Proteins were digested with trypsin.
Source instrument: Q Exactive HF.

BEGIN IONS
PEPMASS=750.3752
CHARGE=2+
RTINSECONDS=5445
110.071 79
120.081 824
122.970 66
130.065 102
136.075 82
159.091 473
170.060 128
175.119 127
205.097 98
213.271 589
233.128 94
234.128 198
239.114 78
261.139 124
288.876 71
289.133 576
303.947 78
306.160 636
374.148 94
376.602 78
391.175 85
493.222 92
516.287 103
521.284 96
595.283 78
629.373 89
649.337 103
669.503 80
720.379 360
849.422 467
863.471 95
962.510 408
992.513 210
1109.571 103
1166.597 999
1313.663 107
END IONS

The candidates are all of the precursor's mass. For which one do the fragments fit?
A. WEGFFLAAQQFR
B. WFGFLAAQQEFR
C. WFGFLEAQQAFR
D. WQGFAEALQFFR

C
In terms of matched b and y ions, the counts are 4 for A, 7 for B, 10 for C and 2 for D.

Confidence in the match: 0.99
Peaks accounted for: imm F (120.081); imm W (159.091); y1+ (175.119); int(FG) (205.097); a2+ (306.160); b3+ (391.175); y4+ (521.284); y5+ (649.337); y6+ (720.379); y7+ (849.422); y8+ (962.510); y9+ (1109.571); y10+ (1166.597); y11+ (1313.663)